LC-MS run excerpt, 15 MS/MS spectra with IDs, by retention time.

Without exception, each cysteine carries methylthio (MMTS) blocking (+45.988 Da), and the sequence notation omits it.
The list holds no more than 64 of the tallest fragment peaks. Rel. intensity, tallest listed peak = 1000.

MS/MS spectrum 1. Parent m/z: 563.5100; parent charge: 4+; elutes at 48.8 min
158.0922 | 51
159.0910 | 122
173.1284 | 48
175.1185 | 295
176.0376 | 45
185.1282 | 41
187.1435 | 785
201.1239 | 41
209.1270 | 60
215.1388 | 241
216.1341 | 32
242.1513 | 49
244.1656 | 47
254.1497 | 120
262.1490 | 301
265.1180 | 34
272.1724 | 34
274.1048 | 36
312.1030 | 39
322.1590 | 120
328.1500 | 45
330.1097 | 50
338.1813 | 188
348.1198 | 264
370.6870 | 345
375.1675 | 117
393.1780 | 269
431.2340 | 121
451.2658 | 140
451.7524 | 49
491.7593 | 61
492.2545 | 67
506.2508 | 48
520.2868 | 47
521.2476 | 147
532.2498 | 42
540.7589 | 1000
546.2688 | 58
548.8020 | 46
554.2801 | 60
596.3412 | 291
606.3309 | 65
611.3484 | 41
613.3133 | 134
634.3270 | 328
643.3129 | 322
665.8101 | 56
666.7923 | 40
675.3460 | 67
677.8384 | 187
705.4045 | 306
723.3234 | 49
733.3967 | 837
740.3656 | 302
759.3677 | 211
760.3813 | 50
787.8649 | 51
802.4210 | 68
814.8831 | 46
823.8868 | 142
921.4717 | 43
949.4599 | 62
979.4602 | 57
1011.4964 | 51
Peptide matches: {"TIENM[+15.9949]EYEGEHHASYLRR": "90%"}
From protein: High-affinity glutamine permease (GNP1, P48813)
Residues the ladder does not order: T1-I2, E3-M5, G9-E10, H12-R17
Peak annotations:
m/z 158.0922: y1-17
m/z 175.1185: y1
m/z 187.1435: a2
m/z 215.1388: b2
m/z 451.7524: y7^2+
m/z 520.2868: y8^2+
m/z 613.3133: y10^2+
m/z 677.8384: y11^2+
m/z 759.3677: y12^2+
m/z 814.8831: y13-18^2+
m/z 823.8868: y13^2+

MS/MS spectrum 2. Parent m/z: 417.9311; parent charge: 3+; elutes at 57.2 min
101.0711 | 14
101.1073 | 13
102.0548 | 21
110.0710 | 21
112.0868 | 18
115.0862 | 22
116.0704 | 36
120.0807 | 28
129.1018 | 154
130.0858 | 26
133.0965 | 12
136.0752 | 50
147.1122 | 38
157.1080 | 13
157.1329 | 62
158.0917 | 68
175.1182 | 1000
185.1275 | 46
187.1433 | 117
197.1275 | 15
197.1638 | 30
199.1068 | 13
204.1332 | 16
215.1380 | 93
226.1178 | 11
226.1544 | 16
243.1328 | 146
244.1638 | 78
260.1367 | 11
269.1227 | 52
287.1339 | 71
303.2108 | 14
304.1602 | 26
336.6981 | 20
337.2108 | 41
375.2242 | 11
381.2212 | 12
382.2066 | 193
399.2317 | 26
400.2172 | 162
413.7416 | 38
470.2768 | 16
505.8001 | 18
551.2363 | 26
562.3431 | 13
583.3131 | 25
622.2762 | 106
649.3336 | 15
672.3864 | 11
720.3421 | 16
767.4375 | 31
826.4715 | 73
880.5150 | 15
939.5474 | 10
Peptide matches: {"KIALPTRVEPK": "90%"}
From protein: Vacuolar transporter chaperone complex subunit 1 (VTC1, P40046)
Residues the ladder does not order: P5-E9
Peak annotations:
m/z 101.1073: a1
m/z 102.0548: imm(E)
m/z 112.0868: imm(R-17)
m/z 129.1018: y1-18
m/z 130.0858: y1-17
m/z 147.1122: y1
m/z 226.1544: y2-18
m/z 244.1638: y2
m/z 413.7416: y7^2+
m/z 470.2768: y8^2+
m/z 505.8001: y9^2+
m/z 562.3431: y10^2+
m/z 826.4715: y7
m/z 939.5474: y8

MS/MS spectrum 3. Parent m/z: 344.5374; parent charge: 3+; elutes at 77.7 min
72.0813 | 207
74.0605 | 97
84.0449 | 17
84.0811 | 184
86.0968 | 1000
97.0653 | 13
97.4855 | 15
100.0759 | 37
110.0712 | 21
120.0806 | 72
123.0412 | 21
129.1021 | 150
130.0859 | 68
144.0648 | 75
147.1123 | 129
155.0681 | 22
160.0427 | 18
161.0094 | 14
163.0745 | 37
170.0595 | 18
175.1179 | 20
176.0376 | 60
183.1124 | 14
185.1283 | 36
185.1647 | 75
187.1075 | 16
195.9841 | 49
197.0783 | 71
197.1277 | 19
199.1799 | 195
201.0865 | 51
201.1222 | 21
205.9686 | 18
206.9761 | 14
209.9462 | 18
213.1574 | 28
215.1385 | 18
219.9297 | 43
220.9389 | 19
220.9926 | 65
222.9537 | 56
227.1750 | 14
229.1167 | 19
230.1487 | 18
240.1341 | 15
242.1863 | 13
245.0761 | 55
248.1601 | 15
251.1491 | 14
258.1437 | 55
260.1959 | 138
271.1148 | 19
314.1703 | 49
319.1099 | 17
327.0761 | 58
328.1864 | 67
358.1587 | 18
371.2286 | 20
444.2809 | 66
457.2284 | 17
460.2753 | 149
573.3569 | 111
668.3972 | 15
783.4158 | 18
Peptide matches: {"VLDELTLTK": "95%"}
From protein: Keratin, type I cytoskeletal 10 (KRT10, P13645)
Residues the ladder does not order: V1-L2, L5-L7
Peak annotations:
m/z 72.0813: imm(V)
m/z 74.0605: y1^2+
m/z 84.0449: imm(E-18)
m/z 84.0811: imm(K-17)
m/z 86.0968: imm(L/I)
m/z 129.1021: y1-18
m/z 130.0859: y1-17
m/z 147.1123: y1
m/z 185.1647: a2
m/z 197.1277: LT-18 internal
m/z 201.1222: LD-28 internal
m/z 213.1574: b2
m/z 215.1385: LT internal
m/z 229.1167: LD internal
m/z 230.1487: y2-18
m/z 245.0761: DE internal
m/z 248.1601: y2
m/z 328.1864: b3
m/z 358.1587: LDE internal
m/z 444.2809: y4-18
m/z 457.2284: b4

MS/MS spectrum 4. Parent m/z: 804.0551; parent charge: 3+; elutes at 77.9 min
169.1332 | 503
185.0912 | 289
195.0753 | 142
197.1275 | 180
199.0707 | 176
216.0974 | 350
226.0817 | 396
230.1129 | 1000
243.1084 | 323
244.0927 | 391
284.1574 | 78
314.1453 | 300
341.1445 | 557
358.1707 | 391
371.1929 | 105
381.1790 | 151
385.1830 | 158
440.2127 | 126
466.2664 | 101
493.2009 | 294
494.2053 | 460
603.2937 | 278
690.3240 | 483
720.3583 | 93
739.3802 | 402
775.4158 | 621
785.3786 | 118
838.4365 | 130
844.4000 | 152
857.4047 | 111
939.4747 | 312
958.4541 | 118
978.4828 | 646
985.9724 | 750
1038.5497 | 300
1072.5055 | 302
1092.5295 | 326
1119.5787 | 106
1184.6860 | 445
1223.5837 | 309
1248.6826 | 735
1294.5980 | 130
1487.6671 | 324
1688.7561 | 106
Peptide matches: {"NEPVPSVSISNDVNTHNEGSSVK": "90%"}
From protein: 1-acyl-sn-glycerol-3-phosphate acyltransferase (SLC1, P33333)
Residues the ladder does not order: N1-E2, P5-V7, S8-I9, S10-V13, N17-K23
Peak annotations:
m/z 216.0974: a2
m/z 226.0817: b2-18
m/z 244.0927: b2
m/z 284.1574: VPS internal
m/z 341.1445: b3
m/z 371.1929: PSVS internal
m/z 440.2127: b4
m/z 720.3583: y7
m/z 844.4000: y16^2+
m/z 857.4047: y8
m/z 958.4541: y9
m/z 985.9724: y19^2+
m/z 1072.5055: y10
m/z 1487.6671: y14

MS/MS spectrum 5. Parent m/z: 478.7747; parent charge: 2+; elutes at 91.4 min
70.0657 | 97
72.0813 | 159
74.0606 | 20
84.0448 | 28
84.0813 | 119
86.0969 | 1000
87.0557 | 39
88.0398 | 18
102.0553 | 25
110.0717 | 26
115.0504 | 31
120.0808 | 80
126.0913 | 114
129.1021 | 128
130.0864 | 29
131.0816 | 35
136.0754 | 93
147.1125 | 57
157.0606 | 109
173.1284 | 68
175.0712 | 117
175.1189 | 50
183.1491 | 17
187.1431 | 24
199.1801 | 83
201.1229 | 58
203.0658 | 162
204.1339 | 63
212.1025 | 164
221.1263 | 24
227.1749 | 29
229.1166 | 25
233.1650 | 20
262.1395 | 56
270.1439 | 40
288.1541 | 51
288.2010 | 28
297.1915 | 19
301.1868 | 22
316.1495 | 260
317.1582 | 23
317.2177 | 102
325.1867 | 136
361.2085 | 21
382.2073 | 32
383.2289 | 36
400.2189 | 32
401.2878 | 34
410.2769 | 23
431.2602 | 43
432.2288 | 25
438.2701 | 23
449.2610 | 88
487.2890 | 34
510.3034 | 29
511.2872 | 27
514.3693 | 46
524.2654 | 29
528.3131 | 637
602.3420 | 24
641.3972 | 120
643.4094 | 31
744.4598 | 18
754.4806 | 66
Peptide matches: {"SDLLPNIGK": "99%"}
From protein: V-type proton ATPase subunit d (VMA6, P32366)
Residues the ladder does not order: S1-D2
Peak annotations:
m/z 70.0657: imm(P)
m/z 84.0813: imm(K-17)
m/z 86.0969: imm(L/I)
m/z 87.0557: imm(N)
m/z 88.0398: imm(D)
m/z 129.1021: y1-18
m/z 130.0864: y1-17
m/z 147.1125: y1
m/z 175.0712: a2
m/z 199.1801: LL-28 internal
m/z 201.1229: DL-28 internal
m/z 203.0658: b2
m/z 204.1339: y2
m/z 212.1025: PN internal
m/z 227.1749: LL internal
m/z 229.1166: DL internal
m/z 288.1541: a3
m/z 316.1495: b3
m/z 317.2177: y3
m/z 325.1867: LPN internal
m/z 382.2073: PNIG internal
m/z 431.2602: y4
m/z 438.2701: LLPN internal
m/z 511.2872: y5-17
m/z 528.3131: y5
m/z 641.3972: y6
m/z 754.4806: y7

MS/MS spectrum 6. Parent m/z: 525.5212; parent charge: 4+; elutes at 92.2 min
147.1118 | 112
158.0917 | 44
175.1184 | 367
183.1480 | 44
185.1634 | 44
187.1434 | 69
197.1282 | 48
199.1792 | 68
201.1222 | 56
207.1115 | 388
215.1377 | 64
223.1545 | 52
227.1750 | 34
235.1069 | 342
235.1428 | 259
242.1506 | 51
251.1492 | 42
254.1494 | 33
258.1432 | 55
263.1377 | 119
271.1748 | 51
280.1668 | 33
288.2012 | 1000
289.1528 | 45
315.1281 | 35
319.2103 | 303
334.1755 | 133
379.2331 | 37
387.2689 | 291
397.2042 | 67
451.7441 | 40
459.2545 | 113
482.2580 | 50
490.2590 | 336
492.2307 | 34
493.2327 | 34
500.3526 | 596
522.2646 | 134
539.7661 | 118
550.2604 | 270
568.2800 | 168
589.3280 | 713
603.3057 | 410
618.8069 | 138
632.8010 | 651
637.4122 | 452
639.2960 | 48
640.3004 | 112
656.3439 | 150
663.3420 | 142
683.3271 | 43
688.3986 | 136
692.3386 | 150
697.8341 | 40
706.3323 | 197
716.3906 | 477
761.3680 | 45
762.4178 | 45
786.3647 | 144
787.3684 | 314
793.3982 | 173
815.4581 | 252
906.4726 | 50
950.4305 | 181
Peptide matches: {"RVGNTQHLGDGEFVVSDLR": "99%"}
From protein: Broad-specificity phosphatase YOR283W (YOR283W, Q12040)
Residues the ladder does not order: R1-Q6, S16-D17
Peak annotations:
m/z 158.0917: y1-17
m/z 175.1184: y1
m/z 271.1748: y2-17
m/z 288.2012: y2
m/z 397.2042: b7^2+
m/z 482.2580: b9^2+
m/z 490.2590: y4
m/z 539.7661: b10^2+
m/z 568.2800: b11^2+
m/z 589.3280: y5
m/z 632.8010: b12^2+
m/z 656.3439: b6
m/z 688.3986: y6
m/z 697.8341: b13-17^2+
m/z 706.3323: b13^2+
m/z 793.3982: b7
m/z 906.4726: b8

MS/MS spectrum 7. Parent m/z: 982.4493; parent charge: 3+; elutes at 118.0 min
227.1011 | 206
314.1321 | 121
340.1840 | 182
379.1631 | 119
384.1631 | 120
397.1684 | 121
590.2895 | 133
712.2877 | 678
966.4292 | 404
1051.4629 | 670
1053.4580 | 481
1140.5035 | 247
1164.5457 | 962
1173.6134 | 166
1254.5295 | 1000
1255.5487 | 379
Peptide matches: {"AASHSEEPLELPESTINSSFNDDSVNR": "90%"}
From protein: COPII coat assembly protein SEC16 (SEC16, P48415)
Residues the ladder does not order: A1-E7, P8-E10, P12-I16, F20-D22, D23-R27
Peak annotations:
m/z 227.1011: EP internal
m/z 314.1321: PES internal
m/z 340.1840: EPL internal
m/z 590.2895: y5
m/z 712.2877: b7
m/z 966.4292: y8
m/z 1051.4629: b10
m/z 1053.4580: y9
m/z 1140.5035: y10
m/z 1164.5457: b11
m/z 1254.5295: y11

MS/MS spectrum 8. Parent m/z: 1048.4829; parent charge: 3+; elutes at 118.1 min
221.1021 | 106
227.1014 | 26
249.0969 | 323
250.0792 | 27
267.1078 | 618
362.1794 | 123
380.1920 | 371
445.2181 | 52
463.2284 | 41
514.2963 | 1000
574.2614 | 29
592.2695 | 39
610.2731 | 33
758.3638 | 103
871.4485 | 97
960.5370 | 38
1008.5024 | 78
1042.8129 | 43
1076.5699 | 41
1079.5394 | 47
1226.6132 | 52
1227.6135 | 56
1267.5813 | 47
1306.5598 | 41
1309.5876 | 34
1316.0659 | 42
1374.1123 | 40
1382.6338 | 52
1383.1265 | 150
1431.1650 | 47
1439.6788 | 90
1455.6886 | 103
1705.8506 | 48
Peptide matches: {"EHLTEGGNMAFHNHLNDFAHIEDPLER": "90%"}
From protein: Inorganic phosphate transporter PHO84 (PHO84, P25297)
Residues the ladder does not order: E1-H2, T4-E5, G6-L15, N16-D17, E22-D23, P24-R27
Peak annotations:
m/z 249.0969: b2-18
m/z 267.1078: b2
m/z 362.1794: b3-18
m/z 380.1920: b3
m/z 463.2284: b4-18
m/z 514.2963: y4
m/z 592.2695: b5-18
m/z 610.2731: b5
m/z 758.3638: y6
m/z 871.4485: y7
m/z 1008.5024: y8
m/z 1042.8129: precursor-17^3+
m/z 1079.5394: y9
m/z 1226.6132: y10
m/z 1227.6135: y10 isotope
m/z 1267.5813: y22^2+
m/z 1306.5598: b12-18
m/z 1374.1123: y24-17^2+
m/z 1382.6338: y24^2+
m/z 1383.1265: y24^2+ isotope
m/z 1455.6886: y12

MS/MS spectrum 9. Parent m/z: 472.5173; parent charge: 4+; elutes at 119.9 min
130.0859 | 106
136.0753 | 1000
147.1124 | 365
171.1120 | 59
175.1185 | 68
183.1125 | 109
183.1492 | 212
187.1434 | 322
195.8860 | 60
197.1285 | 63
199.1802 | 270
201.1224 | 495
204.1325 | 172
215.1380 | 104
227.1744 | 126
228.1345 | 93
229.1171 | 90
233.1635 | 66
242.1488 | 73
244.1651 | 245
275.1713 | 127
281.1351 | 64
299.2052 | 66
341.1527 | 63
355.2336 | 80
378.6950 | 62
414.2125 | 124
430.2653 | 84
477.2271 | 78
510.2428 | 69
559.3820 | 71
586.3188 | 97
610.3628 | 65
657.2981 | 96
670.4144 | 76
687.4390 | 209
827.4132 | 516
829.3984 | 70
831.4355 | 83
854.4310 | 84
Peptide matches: {"RHSEFVAYPIQLVVTK": "90%"}
From protein: ATP-dependent molecular chaperone HSP82 (HSP82, P02829)
Residues the ladder does not order: R1-E4, F5-V6, Y8-I10, L12-T15
Peak annotations:
m/z 130.0859: y1-17
m/z 136.0753: imm(Y)
m/z 147.1124: y1
m/z 171.1120: VA internal
m/z 183.1125: VT-18 internal
m/z 201.1224: VT internal
m/z 215.1380: y4-17^2+
m/z 242.1488: IQ internal
m/z 355.2336: IQL internal
m/z 378.6950: b6^2+
m/z 414.2125: b7^2+
m/z 510.2428: b4
m/z 559.3820: y5
m/z 670.4144: y6-17
m/z 687.4390: y6
m/z 827.4132: b7

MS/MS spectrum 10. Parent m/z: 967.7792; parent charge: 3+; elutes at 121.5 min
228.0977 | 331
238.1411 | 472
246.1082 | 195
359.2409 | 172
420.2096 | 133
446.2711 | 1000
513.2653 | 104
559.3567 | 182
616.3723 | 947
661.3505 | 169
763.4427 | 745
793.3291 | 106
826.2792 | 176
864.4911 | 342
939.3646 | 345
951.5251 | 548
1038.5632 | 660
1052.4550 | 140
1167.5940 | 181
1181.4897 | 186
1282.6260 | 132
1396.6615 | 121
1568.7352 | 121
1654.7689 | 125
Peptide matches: {"SSALTASGNTDELSGNNDESSTFGISALR": "90%"}
From protein: Actin-related protein 2/3 complex subunit 1 (ARC40, P38328)
Residues the ladder does not order: S1-A3, L4-L13, S14-N16, A27-R29
Peak annotations:
m/z 228.0977: b3-18
m/z 246.1082: b3
m/z 359.2409: y3
m/z 446.2711: y4
m/z 513.2653: b6-18
m/z 559.3567: y5
m/z 616.3723: y6
m/z 763.4427: y7
m/z 864.4911: y8
m/z 951.5251: y9
m/z 1038.5632: y10
m/z 1167.5940: y11
m/z 1282.6260: y12
m/z 1396.6615: y13
m/z 1654.7689: y16

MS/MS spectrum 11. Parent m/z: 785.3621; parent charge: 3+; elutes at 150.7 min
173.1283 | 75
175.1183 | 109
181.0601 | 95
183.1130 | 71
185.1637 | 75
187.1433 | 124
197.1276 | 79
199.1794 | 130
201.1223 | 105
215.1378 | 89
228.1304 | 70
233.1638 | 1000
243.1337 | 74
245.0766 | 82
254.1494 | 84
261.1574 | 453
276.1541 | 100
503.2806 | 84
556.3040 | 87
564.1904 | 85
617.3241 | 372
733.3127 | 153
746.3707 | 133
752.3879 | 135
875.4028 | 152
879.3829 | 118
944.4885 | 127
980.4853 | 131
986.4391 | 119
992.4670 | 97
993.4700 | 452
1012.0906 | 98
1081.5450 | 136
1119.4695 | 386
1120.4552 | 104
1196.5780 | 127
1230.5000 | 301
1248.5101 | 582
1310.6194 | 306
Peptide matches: {"FIIDSMTNAIEDEEENNLEK": "90%"}
From protein: THO complex subunit HPR1 (HPR1, P17629)
Residues the ladder does not order: F1-I2, I3-A9, D12-E13, N17-L18, E19-K20
Peak annotations:
m/z 215.1378: IE-28 internal
m/z 233.1638: a2
m/z 243.1337: IE internal
m/z 245.0766: ED internal
m/z 261.1574: b2
m/z 276.1541: y2
m/z 503.2806: y4
m/z 617.3241: y5
m/z 746.3707: y6
m/z 875.4028: y7
m/z 986.4391: y8-18
m/z 993.4700: b9
m/z 1119.4695: y9
m/z 1230.5000: y10-18
m/z 1248.5101: y10

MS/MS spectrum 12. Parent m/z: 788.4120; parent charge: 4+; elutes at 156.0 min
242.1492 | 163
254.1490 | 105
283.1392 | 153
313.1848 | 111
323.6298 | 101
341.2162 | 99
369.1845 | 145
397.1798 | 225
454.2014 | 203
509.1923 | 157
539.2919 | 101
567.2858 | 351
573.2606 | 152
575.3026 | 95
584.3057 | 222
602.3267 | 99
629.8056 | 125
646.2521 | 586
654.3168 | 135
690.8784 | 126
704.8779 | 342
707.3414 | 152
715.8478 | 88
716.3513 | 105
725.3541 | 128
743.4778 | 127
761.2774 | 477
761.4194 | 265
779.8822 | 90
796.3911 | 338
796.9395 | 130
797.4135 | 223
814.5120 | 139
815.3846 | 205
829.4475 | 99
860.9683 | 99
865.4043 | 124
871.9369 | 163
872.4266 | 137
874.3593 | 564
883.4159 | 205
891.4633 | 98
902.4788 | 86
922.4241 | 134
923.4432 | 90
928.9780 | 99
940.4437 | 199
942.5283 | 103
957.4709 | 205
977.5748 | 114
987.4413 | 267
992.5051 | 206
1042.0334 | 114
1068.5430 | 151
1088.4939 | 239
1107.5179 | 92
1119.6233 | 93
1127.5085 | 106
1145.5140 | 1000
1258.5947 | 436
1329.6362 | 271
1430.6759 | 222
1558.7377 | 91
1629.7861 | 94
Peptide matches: {"STAHGISAASGKVGAIIAQTALGTLIDHNCAR": "99%"}
From protein: Inorganic phosphate transporter PHO84 (PHO84, P25297)
Residues the ladder does not order: S1-H4, G14-I16, N29-R32
Peak annotations:
m/z 242.1492: GAI internal
m/z 313.1848: IAQ internal
m/z 323.6298: y5^2+
m/z 341.2162: VGAI internal
m/z 369.1845: a4
m/z 397.1798: b4
m/z 454.2014: b5
m/z 509.1923: y4
m/z 539.2919: a6
m/z 567.2858: b6
m/z 573.2606: y10^2+
m/z 575.3026: b13-18^2+
m/z 584.3057: b13^2+
m/z 629.8056: y11^2+
m/z 646.2521: y5
m/z 654.3168: b7
m/z 704.8779: b16^2+
m/z 707.3414: b8-18
m/z 715.8478: y13^2+
m/z 716.3513: y13^2+ isotope
m/z 725.3541: b8
m/z 761.2774: y6
m/z 761.4194: b17^2+
m/z 779.8822: y14^2+
m/z 796.3911: b9
m/z 796.9395: b18^2+
m/z 815.3846: y15^2+
m/z 860.9683: b19^2+
m/z 865.4043: b10-18
m/z 871.9369: y16^2+
m/z 874.3593: y7
m/z 883.4159: b10
m/z 902.4788: b20-18^2+
m/z 922.4241: b11-18
m/z 940.4437: b11
m/z 987.4413: y8
m/z 992.5051: y19^2+
m/z 1042.0334: y20^2+
m/z 1068.5430: b12
m/z 1088.4939: y9
m/z 1127.5085: y10-18
m/z 1145.5140: y10
m/z 1258.5947: y11
m/z 1329.6362: y12
m/z 1430.6759: y13
m/z 1558.7377: y14
m/z 1629.7861: y15

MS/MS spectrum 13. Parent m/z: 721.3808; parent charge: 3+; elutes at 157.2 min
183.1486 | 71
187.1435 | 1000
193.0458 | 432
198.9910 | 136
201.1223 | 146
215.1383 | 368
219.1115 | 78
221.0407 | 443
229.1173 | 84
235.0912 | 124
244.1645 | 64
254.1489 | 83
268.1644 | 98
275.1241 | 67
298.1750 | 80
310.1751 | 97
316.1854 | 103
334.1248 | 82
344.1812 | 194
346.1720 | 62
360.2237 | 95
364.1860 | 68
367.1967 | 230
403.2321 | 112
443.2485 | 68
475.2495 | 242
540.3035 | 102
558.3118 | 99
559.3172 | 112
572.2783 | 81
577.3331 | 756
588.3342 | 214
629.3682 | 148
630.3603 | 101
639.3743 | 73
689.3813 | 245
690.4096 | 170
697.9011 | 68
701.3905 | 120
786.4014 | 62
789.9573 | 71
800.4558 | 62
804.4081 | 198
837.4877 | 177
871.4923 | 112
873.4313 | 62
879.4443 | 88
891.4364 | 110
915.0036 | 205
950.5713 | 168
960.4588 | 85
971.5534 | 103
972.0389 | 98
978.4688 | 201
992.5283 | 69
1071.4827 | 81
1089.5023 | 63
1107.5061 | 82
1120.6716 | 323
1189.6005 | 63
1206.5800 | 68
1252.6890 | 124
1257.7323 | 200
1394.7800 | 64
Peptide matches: {"ACLSYLAHHGIIFLPLGYK": "99%"}
From protein: Flavoprotein-like protein YCP4 (YCP4, P25349)
Residues the ladder does not order: A1-C2, L6-A7, G10-I11, P15-L16, Y18-K19
Peak annotations:
m/z 193.0458: a2
m/z 201.1223: LS internal
m/z 221.0407: b2
m/z 268.1644: PLG internal
m/z 275.1241: HH internal
m/z 310.1751: y2
m/z 334.1248: b3
m/z 364.1860: LSY internal
m/z 367.1967: y3
m/z 577.3331: y5
m/z 629.3682: y11^2+
m/z 689.3813: y12-17^2+
m/z 690.4096: y6
m/z 697.9011: y12^2+
m/z 789.9573: y14^2+
m/z 837.4877: y7
m/z 871.4923: y15^2+
m/z 915.0036: y16^2+
m/z 950.5713: y8
m/z 971.5534: y17^2+
m/z 1120.6716: y10
m/z 1257.7323: y11
m/z 1394.7800: y12

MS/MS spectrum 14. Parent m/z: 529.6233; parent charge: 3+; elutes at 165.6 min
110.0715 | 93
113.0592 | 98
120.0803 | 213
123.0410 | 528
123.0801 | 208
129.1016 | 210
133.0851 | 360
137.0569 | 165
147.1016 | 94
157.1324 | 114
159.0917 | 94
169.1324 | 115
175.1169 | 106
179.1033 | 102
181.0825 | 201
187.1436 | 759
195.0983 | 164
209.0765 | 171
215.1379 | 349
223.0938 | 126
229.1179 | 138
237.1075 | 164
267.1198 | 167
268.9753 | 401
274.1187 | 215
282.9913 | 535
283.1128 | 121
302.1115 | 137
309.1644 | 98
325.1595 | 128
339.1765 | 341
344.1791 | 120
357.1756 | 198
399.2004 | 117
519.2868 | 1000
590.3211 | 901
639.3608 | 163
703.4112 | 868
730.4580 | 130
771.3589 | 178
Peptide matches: {"DWVEQLILAGSSLR": "90%"}
From protein: Nucleoporin NUP145 (NUP145, P49687)
Residues the ladder does not order: D1-W2, V3-L6, G10-L13
Peak annotations:
m/z 159.0917: imm(W)
m/z 175.1169: y1
m/z 274.1187: a2
m/z 302.1115: b2
m/z 357.1756: VEQ internal
m/z 519.2868: y5
m/z 590.3211: y6
m/z 703.4112: y7
m/z 771.3589: b6

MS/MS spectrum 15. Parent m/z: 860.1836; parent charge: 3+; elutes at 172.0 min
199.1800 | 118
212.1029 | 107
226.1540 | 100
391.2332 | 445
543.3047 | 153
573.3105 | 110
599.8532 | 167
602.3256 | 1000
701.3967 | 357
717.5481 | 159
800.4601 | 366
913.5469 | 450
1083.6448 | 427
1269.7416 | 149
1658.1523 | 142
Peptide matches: {"AIPPHQLAIGTLGLLGLLVVPNPFK": "90%"}
From protein: ATP synthase subunit K, mitochondrial (ATP19, P81451)
Residues the ladder does not order: A1-G13, G16-L17, P21-N22, P23-K25
Peak annotations:
m/z 212.1029: PN internal
m/z 391.2332: y3
m/z 573.3105: PPHQL internal
m/z 602.3256: y5
m/z 701.3967: y6
m/z 800.4601: y7
m/z 913.5469: y8
m/z 1083.6448: y10
m/z 1269.7416: b13

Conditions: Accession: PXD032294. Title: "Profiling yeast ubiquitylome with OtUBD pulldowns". The sample derives from Saccharomyces cerevisiae. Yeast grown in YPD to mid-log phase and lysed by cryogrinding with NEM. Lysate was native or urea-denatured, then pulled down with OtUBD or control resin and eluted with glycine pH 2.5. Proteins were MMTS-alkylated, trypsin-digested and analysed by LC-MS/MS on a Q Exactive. Experimental condition: material: whole cell lysate, affinity pulldown eluate; medium: YPD; time: mid-exponential phase. Enzymatic digestion was performed using trypsin. Data were collected on Q Exactive.